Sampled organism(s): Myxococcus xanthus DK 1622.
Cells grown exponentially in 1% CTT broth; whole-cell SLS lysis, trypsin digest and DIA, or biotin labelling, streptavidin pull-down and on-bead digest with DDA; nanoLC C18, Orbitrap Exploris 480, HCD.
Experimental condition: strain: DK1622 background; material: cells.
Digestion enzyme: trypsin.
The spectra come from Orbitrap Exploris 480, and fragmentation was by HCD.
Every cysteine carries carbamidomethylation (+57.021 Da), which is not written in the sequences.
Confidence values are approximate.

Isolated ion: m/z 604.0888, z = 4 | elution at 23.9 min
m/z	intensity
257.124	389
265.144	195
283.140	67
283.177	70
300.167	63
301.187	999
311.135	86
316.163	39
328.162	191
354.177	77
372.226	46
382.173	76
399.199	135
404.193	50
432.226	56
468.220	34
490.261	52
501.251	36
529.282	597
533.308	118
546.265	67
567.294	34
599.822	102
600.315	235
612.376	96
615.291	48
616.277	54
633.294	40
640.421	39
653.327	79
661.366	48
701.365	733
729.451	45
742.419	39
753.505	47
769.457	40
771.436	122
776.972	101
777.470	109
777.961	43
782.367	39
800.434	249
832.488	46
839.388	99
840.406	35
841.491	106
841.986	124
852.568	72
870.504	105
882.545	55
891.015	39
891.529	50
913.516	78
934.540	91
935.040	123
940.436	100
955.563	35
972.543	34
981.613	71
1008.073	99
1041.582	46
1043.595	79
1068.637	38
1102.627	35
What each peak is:
  776.972 y15^2
  841.491 y16^2 +E
  891.015 y17^2 +V
  934.540 y18^2 +S
  1008.073 y19^2 +F
  1043.595 y20^2 +A
  257.124 b3 +AAN
  328.162 b4 +A
  399.199 b5 +A
  546.265 b6 +F
  633.294 b7 +S
  832.488 y16-H2O^2
  311.135 b4-NH3
  382.173 b5-NH3
  615.291 b7-H2O
  616.277 b7-NH3
  300.167 a4
  599.822 p-NH3^4
  283.177 int. PGK
  404.193 int. NAAF
  777.470 y15^2 13C
  841.986 y16^2 13C
  935.040 y18^2 13C
Leading candidate: AANAAFSVEGKQLVTAPMPGKVVK
Certainty: 90%
PTMs: none | Molecular formula: C108H181N29O31S | Monoisotopic mass: 2412.3199 Da | Share of listed intensity explained: 31% | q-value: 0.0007 | Order not shown by the fragments: A1-N3, G10-K24